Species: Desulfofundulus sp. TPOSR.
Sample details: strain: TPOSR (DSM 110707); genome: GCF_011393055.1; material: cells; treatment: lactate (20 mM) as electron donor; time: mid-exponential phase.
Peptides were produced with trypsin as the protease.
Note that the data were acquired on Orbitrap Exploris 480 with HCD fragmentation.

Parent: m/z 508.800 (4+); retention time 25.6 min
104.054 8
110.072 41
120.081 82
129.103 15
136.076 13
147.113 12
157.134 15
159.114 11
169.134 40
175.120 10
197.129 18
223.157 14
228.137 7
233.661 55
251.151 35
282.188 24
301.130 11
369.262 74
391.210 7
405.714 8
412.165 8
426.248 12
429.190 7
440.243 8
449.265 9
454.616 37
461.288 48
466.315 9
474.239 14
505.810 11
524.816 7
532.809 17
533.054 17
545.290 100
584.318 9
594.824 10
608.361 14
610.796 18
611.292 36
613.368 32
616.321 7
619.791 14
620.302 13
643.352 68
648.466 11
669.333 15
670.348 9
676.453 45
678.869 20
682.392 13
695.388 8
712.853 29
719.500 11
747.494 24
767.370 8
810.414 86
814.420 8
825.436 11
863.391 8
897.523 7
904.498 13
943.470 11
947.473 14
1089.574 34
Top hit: RIVPPLAPVPFRDQVAEK - 90%
PTMs: none; Molecular formula: C94H154N26O24; Share of listed intensity explained: 46%; Cleavages seen: 8 of 17; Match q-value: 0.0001; Measured neutral mass: 2031.171 Da
Explained peaks: y9²⁺ at 545.290, F immonium at 120.081, b3 at 369.262, y11²⁺ at 643.352, b4²⁺ at 233.661, b6 at 676.453, internal VP-CO at 169.134, y9 at 1089.574, b5²⁺ at 282.188, b7 at 747.494, y12²⁺ at 678.869, internal VP at 197.129, y1-H2O at 129.103, y1 at 147.113, a7 at 719.500, y10²⁺ at 594.824, b4 at 466.315, internal QV at 228.137